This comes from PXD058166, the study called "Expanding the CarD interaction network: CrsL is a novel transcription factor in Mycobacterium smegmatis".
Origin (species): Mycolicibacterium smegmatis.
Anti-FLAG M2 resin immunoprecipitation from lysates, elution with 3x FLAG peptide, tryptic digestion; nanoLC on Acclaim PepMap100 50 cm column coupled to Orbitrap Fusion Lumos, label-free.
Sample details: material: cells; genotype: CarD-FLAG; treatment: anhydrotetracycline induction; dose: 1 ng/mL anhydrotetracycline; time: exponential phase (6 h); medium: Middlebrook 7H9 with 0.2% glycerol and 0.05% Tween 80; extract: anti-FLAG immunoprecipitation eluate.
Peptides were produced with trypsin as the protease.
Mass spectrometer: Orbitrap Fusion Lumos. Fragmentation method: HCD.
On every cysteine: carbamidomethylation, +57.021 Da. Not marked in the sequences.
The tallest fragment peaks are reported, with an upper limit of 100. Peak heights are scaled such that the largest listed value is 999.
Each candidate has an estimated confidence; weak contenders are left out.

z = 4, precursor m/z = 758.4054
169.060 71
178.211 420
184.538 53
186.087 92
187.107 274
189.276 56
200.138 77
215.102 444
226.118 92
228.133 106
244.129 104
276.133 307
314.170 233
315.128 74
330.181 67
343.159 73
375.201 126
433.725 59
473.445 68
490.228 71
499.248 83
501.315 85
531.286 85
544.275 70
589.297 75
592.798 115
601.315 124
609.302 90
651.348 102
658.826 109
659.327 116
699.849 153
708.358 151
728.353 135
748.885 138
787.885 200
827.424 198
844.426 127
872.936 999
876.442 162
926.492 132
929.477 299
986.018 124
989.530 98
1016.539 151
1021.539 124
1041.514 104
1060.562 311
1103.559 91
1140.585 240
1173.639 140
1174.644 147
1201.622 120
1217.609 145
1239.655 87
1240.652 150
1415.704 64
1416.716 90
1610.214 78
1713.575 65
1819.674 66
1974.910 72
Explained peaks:
y4 501.315
y10 1217.609
y10 2+ 609.302
y13 2+ 787.885
y14 2+ 844.426
y15 2+ 872.936
y16 2+ 929.477
y17 2+ 986.018
y18 2+ 1021.539
b7 876.442
b8 989.530
b9 1060.562
b10 1173.639
b21 2+ 1201.622
b10 13C 1174.644
ID: YKDLQDIIAILGIDELSEEDKQLVNR (prob. 0.90)
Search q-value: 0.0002
Protein match: ATP synthase subunit beta (atpD, A0R200)
Location: 379-404
Species: Mycolicibacterium smegmatis